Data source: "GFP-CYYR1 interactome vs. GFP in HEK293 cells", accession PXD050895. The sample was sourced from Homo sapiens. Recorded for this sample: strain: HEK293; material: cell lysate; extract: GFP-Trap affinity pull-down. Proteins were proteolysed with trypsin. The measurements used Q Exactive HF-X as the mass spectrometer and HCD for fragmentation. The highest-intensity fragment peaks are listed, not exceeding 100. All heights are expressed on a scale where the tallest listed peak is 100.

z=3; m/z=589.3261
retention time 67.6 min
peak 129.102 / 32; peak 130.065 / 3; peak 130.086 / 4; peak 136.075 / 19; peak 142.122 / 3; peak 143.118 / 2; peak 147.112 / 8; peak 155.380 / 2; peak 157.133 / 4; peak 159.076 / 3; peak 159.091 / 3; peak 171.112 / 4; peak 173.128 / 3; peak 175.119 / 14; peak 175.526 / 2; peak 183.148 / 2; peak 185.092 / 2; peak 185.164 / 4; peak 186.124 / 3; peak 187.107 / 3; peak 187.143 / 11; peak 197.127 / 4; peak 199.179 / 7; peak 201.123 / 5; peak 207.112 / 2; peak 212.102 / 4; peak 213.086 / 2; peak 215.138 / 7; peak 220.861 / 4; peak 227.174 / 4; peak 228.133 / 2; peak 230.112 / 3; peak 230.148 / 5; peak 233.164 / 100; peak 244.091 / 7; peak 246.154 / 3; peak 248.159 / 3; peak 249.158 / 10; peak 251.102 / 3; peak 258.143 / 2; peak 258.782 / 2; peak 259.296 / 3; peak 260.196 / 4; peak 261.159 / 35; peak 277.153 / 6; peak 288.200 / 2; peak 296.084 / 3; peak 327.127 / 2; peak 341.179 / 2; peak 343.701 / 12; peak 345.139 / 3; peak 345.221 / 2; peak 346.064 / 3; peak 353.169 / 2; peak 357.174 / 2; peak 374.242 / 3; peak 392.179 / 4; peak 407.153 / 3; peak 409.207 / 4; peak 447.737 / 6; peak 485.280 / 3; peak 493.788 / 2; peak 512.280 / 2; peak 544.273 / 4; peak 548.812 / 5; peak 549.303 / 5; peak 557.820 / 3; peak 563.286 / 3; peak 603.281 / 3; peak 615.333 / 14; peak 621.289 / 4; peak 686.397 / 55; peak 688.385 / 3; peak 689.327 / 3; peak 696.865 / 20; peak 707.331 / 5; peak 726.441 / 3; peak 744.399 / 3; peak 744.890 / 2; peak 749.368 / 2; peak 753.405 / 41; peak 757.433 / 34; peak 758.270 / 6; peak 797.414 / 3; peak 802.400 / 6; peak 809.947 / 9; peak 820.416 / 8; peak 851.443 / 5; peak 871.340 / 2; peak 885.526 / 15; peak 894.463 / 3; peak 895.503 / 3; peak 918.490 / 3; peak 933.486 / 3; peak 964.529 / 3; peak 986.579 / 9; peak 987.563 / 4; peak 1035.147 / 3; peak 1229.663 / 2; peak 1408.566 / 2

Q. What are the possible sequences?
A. FLLYDQTKAPPFVAR (prob. 0.99)

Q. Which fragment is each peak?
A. 136.075 [immonium Y] | 143.118 [VA-CO internal] | 171.112 [VA internal] | 175.119 [y1+] | 199.179 [LL-CO internal] | 212.102 [QT-H2O internal] | 227.174 [LL internal] | 230.112 [QT internal] | 230.148 [TK internal] | 233.164 [a2+] | 244.091 [DQ internal] | 246.154 [y2+] | 249.158 [LY-CO internal] | 261.159 [b2+] | 277.153 [LY internal] | 327.127 [DQT-H2O internal] | 343.701 [y6++] | 345.139 [DQT internal] | 345.221 [y3+] | 374.242 [b3+] | 392.179 [LYD internal] | 407.153 [YDQ internal] | 485.280 [y9-NH3++] | 493.788 [y9++] | 548.812 [y10-H2O++] | 549.303 [y10-NH3++] | 557.820 [y10++] | 615.333 [y11++] | 686.397 [y6+] | 696.865 [y12++] | 744.399 [y13-H2O++] | 744.890 [y13-NH3++] | 753.405 [y13++] | 757.433 [y7+] | 809.947 [y14++] | 885.526 [y8+] | 986.579 [y9+] | 1229.663 [y11+]

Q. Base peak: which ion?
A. The peak at m/z 233.164 is a2+: the first 2 residues (FL), charge 1+, minus CO.

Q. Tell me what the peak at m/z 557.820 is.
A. Ion: y10++. m/z: 557.820. Corresponds to the last 10 residues (QTKAPPFVAR), charge 2+.

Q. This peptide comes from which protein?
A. Polymerase delta-interacting protein 2 (POLDIP2, Q9Y2S7), residues 200 to 214.